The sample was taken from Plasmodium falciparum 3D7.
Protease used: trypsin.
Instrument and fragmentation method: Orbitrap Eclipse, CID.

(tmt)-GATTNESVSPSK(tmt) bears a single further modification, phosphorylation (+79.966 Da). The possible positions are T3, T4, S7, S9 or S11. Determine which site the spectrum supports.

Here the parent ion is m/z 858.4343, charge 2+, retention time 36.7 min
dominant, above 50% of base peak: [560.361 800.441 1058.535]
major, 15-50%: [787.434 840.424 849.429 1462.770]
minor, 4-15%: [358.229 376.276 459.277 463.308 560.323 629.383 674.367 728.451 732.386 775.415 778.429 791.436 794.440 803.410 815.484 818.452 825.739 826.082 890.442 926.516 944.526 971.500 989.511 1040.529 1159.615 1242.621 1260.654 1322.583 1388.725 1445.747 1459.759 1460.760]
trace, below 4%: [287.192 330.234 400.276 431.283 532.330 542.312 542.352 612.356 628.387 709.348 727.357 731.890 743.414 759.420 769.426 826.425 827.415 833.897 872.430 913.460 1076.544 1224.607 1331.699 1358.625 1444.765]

The assignment to S9 agrees with y4 at 727.357, b7 at 890.442 and b8 at 989.511, while the assignment to S7 does not. y2 at 463.308 and y3 at 560.361 will fit S9 but will not fit S11. The fragment evidence, b5 at 674.367, b7 at 890.442 and b8 at 989.511, agrees with S9 but not with T4. (tmt)-GATTNESVS(ph)PSK(tmt), with S9 as the site.

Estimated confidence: 99%
Peak identities:
* 376.276 = y1
* 463.308 = y2
* 560.361 = y3
* 727.357 = y4
* 826.425 = y5
* 913.460 = y6
* 287.192 = b1
* 358.229 = b2
* 459.277 = b3
* 560.323 = b4
* 674.367 = b5
* 803.410 = b6
* 890.442 = b7
* 989.511 = b8
* 542.352 = y3-H2O
* 629.383 = y4-H3PO4
* 709.348 = y4-H2O
* 728.451 = y5-H3PO4
* 815.484 = y6-H3PO4
* 944.526 = y7-H3PO4
* 1159.615 = y9-H3PO4
* 1260.654 = y10-H3PO4
* 1331.699 = y11-H3PO4
* 542.312 = b4-H2O
* 872.430 = b7-H2O
* 971.500 = b8-H2O
* 1058.535 = b9-H3PO4
* 1242.621 = b11-H3PO4
* 1322.583 = b11-H2O
* 330.234 = a2
* 431.283 = a3
* 532.330 = a4
* 775.415 = a6
* 849.429 = precursor-H2O++